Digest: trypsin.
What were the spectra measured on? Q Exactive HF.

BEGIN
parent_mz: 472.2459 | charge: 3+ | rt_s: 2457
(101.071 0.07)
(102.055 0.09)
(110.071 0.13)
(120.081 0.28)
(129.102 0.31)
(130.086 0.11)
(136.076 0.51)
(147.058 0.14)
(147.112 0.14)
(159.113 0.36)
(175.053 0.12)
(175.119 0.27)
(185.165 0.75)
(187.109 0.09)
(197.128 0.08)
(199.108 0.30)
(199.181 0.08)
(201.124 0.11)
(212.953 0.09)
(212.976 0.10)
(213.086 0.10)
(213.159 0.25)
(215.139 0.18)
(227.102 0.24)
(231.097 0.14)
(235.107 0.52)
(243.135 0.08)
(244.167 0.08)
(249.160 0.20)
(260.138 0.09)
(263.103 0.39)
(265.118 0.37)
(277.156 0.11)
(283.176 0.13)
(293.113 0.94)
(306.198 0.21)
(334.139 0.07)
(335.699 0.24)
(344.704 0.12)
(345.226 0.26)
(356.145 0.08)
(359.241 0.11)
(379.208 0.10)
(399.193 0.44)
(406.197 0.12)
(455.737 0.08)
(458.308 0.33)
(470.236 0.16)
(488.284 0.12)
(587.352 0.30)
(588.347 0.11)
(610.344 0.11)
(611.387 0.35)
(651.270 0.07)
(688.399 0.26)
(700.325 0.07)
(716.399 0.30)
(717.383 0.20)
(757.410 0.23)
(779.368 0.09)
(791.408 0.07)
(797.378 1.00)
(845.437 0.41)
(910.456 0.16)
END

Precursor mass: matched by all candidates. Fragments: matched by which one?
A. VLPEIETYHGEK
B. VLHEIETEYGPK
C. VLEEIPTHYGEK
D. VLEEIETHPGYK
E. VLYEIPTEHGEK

The answer is E, VLYEIPTEHGEK.

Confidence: high, 99%
Marked peaks: {"y_7": 797.378, "a_2": 185.165, "imm. Y": 136.076, "y_7^2": 399.193, "y_1-18": 129.102, "b_2": 213.159, "y_4": 470.236, "y_8": 910.456, "y_1": 147.112, "imm. H": 110.071, "int. LYE": 406.197, "y_1-17": 130.086, "y_7-18": 779.368, "imm. E": 102.055, "y_8^2": 455.737, "y_6": 700.325, "int. PTEHGE": 651.270}